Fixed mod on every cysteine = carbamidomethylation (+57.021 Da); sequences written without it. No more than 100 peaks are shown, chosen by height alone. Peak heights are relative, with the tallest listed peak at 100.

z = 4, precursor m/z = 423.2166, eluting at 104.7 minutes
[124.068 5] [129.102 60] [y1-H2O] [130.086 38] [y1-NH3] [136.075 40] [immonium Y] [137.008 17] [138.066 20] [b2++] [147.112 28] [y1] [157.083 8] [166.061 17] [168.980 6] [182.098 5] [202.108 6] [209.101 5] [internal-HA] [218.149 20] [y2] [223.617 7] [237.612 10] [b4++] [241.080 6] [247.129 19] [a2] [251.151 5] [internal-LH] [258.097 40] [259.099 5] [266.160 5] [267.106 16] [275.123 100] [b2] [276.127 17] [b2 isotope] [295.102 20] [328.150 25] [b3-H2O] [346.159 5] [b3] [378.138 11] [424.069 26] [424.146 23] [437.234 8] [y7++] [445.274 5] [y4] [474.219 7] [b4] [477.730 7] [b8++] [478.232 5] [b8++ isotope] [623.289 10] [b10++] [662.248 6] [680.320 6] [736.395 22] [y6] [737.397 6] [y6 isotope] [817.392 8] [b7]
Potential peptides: {"HHAQETLHYQNLAK": "high"}
Formula: C74H112N24O22
Intensity explained: 67%
Backbone bonds with an ion: 8 of 13
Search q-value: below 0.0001
Precursor neutral mass: 1688.837 Da
Stretches of unproven order: E5-L7, Y9-Q10, N11-L12

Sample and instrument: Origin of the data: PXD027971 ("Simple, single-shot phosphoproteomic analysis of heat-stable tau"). The study covers Macaca mulatta and Rattus norvegicus. Sample conditions: material: dorsolateral prefrontal cortex; time: 19.5 years of age; age group: aged, low tau phosphorylation; extract: heat-stable fraction, TiO2 phosphopeptide enrichment. Digestion of the proteins employed trypsin. Instrument for these spectra: Q Exactive.